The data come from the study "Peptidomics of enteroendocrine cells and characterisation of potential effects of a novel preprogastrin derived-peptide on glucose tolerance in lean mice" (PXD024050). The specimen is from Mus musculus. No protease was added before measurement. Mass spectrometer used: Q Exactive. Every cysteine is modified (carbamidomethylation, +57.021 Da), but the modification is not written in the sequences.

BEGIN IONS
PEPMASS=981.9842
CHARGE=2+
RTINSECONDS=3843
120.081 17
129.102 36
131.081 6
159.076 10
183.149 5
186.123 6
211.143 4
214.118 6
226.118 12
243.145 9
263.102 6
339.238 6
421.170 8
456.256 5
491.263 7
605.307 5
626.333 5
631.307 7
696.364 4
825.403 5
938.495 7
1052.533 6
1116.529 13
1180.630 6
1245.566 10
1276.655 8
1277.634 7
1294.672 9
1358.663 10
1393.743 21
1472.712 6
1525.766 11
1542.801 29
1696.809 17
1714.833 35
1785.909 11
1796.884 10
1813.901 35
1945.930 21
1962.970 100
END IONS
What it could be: {"SAFDPLKNQDEINKNVM": "secure"}
PTMs: none
Molecular formula: C84H135N23O29S
Error: +1.1 ppm
Bond coverage: 9 of 16
From protein: TFG protein (Tfg, Q9Z1A1)
Taxon: Mus musculus
Measured neutral mass: 1961.954 Da
Stretches of unproven order: S1-A2, F3-D4, P5-L6, K7-D10, K14-N15
Explained peaks: 1813.90 is b16, 1714.83 is b15, 1542.80 is y13, 120.08 is F immonium, 1116.53 is b10, 1785.91 is a16, 1525.77 is y13-NH3, 1245.57 is b11, 1358.66 is b12, 159.08 is b2, 1796.88 is b16-NH3, 243.15 is internal KN, 421.17 is b4, 631.31 is b6, 491.26 is y4, 339.24 is internal PLK, 131.08 is a2, 263.10 is internal FD, 186.12 is internal NV-CO, 214.12 is internal NV, 183.15 is internal PL-CO, 605.31 is y5, 456.26 is internal NKNV, 211.14 is internal PL, 696.36 is internal PLKNQD